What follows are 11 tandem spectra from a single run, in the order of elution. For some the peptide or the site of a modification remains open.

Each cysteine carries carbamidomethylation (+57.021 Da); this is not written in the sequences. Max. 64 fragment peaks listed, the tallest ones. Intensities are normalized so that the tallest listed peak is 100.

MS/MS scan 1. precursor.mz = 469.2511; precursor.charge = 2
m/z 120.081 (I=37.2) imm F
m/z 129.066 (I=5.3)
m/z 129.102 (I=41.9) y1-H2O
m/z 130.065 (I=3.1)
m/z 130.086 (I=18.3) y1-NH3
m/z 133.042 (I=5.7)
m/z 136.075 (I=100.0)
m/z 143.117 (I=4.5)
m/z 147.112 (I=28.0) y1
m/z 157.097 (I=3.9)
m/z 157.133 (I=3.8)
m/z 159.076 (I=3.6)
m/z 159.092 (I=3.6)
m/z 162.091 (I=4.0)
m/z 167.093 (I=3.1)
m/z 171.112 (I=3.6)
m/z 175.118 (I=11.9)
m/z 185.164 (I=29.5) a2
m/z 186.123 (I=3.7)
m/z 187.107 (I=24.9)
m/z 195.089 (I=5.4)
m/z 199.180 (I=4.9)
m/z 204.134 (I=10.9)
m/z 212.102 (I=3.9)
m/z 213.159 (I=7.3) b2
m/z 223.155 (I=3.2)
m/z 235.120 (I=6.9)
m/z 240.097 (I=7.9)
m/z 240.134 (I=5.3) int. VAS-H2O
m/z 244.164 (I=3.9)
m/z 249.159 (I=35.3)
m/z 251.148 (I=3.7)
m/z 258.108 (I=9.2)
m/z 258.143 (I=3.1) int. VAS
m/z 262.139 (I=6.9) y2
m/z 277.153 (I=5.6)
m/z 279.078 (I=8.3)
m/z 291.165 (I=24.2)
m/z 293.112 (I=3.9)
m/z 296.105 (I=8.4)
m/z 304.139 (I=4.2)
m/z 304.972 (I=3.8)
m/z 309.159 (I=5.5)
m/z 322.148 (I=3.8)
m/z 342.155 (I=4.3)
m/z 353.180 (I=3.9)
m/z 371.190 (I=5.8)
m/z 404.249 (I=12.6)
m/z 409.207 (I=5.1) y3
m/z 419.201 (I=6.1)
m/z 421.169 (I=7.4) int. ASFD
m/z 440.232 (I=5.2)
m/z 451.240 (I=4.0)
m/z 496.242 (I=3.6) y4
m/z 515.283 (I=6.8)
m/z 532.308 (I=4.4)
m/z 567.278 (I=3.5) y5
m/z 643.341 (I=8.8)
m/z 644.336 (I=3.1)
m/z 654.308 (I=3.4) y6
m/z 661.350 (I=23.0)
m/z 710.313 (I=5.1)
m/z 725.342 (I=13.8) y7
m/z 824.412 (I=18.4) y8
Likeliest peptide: IVASASFDK
Confidence in the match: 0.99
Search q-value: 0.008
Likely co-fragmented peptide: LYEQLSGK, 2+, precursor 469.25. Ions: y2 204.134 | b2 277.153 | y3 291.165 | y4 404.249 | y5 532.308 | y6 661.350

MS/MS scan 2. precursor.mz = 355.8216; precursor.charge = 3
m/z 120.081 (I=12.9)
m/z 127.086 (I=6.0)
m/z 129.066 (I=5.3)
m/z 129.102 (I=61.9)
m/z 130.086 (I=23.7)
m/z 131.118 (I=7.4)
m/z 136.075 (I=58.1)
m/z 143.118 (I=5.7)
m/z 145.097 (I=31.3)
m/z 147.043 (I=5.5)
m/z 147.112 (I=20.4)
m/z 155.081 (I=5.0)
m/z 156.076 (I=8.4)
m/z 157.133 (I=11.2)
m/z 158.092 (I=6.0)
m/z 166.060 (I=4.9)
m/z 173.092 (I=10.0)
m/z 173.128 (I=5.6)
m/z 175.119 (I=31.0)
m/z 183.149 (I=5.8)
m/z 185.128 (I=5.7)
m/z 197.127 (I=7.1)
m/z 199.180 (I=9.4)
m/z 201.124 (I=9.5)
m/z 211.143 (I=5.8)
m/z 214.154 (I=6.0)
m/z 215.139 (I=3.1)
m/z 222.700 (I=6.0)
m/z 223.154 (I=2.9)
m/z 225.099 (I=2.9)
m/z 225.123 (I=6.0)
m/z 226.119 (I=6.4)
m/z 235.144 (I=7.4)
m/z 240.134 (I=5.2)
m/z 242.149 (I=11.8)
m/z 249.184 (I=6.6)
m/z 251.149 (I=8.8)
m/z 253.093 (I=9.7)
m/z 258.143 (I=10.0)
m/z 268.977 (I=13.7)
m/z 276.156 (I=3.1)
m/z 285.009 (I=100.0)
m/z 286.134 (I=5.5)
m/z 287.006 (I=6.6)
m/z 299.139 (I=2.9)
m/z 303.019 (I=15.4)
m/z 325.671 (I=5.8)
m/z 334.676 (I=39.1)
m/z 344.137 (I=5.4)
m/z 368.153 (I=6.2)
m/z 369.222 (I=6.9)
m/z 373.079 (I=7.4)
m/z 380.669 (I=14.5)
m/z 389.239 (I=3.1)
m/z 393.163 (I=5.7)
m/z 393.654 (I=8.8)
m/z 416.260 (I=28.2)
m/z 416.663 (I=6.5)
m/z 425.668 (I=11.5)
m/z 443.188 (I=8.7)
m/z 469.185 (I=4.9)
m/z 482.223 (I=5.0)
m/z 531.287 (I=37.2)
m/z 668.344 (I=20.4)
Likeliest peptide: no peptide assigned

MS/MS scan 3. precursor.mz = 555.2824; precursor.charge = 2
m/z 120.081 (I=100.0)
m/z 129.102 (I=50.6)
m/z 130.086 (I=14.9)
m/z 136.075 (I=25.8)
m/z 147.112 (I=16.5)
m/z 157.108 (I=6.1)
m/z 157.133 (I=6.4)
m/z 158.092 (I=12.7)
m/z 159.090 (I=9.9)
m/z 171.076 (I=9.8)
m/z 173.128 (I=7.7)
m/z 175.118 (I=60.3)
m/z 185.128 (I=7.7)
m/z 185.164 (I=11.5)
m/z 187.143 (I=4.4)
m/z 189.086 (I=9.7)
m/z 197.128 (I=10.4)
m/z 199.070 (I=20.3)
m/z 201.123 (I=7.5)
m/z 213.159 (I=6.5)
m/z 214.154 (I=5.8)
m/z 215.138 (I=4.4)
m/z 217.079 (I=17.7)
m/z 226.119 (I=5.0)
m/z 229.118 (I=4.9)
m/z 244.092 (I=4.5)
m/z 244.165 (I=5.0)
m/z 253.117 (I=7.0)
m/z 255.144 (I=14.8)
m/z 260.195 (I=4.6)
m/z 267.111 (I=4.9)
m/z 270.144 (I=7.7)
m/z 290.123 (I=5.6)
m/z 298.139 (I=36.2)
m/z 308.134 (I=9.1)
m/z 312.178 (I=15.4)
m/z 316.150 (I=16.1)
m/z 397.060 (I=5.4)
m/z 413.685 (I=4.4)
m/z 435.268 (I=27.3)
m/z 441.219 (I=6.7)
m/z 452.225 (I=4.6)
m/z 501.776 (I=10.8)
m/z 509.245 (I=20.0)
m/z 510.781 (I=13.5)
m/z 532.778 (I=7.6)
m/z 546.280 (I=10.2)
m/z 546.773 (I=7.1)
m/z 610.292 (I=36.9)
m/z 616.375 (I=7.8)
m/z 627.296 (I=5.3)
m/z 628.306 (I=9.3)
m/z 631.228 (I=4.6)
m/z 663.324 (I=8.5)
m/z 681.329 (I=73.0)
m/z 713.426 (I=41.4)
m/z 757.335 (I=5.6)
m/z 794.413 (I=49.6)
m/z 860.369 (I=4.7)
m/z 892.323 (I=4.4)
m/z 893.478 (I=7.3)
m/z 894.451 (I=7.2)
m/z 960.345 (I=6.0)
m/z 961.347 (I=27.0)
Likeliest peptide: unknown

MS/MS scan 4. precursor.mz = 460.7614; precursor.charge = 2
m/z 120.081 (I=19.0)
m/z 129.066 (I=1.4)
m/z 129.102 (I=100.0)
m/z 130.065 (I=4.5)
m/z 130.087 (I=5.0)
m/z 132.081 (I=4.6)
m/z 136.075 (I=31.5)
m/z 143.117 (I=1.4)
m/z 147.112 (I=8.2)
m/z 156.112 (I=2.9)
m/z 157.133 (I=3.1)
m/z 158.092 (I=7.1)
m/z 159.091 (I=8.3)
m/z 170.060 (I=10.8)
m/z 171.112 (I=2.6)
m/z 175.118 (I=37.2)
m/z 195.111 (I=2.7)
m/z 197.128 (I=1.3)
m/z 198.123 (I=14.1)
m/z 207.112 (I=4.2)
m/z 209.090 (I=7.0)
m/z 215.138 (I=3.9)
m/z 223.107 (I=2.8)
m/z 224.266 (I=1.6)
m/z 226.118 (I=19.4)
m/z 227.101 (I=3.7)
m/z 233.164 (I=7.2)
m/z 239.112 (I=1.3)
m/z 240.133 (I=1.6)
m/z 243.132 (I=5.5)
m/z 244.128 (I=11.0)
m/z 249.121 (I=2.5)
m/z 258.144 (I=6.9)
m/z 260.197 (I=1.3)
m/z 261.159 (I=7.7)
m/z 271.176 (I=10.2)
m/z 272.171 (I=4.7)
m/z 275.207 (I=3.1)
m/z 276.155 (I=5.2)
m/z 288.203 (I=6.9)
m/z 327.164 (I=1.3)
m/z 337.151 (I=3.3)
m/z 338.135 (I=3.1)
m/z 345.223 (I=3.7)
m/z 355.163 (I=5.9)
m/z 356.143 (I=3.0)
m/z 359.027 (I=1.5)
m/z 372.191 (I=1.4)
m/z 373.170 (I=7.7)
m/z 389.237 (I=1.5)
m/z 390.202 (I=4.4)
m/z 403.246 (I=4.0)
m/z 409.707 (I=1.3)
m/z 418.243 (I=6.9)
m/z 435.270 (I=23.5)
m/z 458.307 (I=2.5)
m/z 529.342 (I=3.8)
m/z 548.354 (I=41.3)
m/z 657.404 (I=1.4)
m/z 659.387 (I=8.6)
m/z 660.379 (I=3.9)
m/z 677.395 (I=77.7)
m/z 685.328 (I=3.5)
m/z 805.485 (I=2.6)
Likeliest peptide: unassigned

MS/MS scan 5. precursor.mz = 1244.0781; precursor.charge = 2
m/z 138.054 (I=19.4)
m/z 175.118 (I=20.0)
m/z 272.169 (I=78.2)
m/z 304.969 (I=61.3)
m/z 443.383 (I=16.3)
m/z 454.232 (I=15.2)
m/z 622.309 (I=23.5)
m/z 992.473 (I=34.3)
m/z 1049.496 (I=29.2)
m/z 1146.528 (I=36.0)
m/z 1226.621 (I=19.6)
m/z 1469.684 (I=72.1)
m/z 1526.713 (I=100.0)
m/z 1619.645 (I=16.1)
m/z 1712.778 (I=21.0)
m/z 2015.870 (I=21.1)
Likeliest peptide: none found

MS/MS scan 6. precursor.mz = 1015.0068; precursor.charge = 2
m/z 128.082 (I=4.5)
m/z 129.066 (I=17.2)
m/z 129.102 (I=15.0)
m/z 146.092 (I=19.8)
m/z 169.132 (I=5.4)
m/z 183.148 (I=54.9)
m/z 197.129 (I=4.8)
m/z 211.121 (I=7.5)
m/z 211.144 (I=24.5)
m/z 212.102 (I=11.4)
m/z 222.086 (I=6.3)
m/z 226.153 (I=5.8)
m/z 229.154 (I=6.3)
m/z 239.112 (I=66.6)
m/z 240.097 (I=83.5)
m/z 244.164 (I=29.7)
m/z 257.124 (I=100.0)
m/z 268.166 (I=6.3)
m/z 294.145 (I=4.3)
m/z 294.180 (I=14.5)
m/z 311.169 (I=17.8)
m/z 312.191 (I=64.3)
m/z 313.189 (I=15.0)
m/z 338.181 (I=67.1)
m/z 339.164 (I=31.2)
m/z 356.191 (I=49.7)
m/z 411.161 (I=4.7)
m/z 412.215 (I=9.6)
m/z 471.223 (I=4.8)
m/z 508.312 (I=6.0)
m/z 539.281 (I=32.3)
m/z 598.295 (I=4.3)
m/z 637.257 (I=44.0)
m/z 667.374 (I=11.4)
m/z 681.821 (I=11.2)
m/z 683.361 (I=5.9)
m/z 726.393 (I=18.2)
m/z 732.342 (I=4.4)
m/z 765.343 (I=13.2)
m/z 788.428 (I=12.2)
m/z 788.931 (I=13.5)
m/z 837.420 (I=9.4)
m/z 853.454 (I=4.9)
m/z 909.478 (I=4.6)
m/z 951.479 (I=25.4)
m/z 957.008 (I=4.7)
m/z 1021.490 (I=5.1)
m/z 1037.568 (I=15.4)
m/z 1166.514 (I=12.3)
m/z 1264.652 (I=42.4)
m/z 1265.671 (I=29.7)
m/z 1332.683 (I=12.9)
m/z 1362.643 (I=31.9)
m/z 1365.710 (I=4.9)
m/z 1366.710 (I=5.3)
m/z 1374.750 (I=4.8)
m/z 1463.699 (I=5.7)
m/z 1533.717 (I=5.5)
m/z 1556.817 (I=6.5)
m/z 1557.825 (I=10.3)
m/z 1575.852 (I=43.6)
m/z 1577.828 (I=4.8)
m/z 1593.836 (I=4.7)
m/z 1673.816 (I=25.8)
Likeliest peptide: none found

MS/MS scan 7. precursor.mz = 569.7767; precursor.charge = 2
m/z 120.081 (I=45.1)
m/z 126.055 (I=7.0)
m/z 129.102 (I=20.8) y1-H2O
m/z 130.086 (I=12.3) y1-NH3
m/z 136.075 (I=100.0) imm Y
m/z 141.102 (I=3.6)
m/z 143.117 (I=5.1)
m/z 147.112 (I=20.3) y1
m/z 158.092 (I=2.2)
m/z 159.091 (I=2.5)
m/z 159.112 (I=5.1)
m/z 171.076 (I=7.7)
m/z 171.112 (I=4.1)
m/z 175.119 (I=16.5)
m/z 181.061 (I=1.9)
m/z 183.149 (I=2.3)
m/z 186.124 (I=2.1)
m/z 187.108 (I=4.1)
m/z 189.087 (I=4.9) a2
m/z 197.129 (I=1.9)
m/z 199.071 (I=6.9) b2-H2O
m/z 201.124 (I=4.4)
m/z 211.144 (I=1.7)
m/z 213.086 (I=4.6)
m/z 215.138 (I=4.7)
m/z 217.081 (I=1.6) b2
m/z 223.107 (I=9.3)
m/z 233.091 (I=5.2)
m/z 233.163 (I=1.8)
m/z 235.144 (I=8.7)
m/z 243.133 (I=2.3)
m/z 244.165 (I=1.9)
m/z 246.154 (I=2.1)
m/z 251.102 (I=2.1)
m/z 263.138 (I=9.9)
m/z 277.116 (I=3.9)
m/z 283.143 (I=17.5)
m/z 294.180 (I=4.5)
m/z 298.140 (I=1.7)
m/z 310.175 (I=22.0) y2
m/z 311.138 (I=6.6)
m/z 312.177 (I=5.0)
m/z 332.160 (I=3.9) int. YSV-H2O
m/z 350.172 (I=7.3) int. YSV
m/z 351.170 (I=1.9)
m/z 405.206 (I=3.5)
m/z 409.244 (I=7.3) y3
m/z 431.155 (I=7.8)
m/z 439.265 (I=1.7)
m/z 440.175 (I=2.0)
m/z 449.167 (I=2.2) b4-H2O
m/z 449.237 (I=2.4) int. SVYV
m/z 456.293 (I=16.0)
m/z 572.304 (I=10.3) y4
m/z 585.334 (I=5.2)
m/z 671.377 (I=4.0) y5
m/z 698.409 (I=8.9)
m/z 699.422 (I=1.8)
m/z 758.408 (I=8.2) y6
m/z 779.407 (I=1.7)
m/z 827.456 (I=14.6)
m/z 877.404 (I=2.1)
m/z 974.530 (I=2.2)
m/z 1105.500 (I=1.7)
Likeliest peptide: ESYSVYVYK at M+1
Confidence in the match: 0.90

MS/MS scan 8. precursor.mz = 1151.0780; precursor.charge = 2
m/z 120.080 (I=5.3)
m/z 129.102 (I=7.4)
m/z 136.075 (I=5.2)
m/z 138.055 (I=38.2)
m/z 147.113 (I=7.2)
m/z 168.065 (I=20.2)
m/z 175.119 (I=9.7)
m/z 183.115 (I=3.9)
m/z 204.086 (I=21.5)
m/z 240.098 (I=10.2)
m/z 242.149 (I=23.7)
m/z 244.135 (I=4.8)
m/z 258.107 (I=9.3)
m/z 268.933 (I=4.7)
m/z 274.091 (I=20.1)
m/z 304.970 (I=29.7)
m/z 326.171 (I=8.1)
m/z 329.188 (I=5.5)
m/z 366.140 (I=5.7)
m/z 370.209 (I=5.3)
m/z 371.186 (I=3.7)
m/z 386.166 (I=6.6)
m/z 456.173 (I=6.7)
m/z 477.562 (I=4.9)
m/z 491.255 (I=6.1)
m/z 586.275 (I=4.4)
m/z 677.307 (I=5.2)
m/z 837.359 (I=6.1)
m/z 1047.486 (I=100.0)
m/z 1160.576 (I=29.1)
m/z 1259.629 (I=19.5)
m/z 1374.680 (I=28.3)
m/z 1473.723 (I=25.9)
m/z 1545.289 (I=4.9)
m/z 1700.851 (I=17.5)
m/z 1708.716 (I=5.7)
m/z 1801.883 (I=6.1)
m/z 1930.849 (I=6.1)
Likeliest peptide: unknown

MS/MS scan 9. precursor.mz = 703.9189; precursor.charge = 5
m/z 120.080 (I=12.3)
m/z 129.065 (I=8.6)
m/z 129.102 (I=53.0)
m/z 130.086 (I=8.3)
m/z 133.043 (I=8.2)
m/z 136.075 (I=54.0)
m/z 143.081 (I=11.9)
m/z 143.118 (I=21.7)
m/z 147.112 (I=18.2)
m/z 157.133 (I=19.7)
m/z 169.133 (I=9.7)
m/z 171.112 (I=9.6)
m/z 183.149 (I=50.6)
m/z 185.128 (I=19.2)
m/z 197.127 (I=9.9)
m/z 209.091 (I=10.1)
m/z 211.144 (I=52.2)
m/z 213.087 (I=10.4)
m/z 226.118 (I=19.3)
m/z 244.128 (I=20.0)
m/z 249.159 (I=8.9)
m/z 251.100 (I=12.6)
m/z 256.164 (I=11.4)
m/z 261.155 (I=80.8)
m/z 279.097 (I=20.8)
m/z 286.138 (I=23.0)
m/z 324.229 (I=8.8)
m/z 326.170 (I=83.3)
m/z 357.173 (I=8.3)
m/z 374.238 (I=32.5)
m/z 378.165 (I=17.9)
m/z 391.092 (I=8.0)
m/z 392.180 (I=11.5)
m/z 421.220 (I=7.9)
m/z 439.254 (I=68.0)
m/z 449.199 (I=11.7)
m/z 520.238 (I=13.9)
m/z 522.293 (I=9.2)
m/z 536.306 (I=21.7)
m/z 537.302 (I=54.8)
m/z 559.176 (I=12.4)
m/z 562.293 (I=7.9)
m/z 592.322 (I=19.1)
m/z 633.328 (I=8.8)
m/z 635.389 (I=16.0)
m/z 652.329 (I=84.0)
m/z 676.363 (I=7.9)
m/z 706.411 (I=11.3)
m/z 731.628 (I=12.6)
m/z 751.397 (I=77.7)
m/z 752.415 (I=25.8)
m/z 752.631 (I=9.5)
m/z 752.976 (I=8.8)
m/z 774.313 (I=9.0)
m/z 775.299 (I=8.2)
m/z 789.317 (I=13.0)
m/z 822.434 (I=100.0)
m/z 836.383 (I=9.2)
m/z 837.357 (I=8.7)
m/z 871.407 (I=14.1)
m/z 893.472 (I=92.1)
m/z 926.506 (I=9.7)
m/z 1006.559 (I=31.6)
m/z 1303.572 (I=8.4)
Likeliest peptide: no reliable match

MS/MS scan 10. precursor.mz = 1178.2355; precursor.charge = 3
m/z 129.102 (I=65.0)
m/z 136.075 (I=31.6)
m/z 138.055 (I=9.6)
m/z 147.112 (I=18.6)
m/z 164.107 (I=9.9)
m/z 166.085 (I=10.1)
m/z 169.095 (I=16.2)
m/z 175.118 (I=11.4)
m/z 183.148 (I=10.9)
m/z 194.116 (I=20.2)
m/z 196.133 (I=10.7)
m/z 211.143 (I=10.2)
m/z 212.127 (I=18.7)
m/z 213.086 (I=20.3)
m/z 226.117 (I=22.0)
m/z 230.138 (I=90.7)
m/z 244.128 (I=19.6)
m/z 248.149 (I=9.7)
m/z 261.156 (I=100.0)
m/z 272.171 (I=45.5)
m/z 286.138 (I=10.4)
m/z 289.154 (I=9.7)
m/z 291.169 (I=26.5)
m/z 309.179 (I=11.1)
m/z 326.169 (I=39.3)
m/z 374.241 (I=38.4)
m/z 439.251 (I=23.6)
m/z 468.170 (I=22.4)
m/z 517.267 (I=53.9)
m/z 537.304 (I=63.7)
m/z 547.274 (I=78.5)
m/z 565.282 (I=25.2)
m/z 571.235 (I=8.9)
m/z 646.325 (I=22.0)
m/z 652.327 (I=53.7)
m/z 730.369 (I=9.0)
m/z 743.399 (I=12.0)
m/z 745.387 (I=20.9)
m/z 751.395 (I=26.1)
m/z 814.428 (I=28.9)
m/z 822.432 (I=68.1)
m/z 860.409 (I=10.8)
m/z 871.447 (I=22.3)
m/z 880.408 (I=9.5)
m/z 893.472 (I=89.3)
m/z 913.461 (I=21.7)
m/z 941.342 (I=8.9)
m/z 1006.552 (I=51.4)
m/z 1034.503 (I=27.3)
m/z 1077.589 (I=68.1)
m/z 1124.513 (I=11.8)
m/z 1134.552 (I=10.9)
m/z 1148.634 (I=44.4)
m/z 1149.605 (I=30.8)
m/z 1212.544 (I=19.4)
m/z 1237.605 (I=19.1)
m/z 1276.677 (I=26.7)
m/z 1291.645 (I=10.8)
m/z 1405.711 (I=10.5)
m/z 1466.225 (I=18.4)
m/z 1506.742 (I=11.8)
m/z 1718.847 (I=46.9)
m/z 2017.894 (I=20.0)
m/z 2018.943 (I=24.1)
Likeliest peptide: no reliable match

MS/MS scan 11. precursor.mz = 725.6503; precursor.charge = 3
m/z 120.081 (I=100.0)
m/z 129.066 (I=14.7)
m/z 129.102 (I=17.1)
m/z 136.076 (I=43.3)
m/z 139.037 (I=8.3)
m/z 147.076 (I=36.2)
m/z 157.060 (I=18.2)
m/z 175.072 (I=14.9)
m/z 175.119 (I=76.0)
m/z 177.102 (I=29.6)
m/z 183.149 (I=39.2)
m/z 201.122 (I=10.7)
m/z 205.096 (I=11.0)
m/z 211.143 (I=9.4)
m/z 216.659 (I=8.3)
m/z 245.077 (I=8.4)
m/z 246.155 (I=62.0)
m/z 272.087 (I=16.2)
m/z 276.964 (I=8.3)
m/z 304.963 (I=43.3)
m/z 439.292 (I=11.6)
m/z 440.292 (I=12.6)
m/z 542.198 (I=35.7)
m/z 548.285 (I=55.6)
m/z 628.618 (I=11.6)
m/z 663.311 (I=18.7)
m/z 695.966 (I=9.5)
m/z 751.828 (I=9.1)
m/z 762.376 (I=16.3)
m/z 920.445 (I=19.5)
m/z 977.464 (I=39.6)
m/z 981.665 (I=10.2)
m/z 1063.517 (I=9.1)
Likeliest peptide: no confident match

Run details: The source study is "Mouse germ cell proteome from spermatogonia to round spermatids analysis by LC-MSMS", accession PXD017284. Organism of origin: Mus musculus. Conditions of this sample: material: male germ cells; fraction: fraction 2. Digestion was done with trypsin. Data were collected with HCD fragmentation on Q Exactive HF.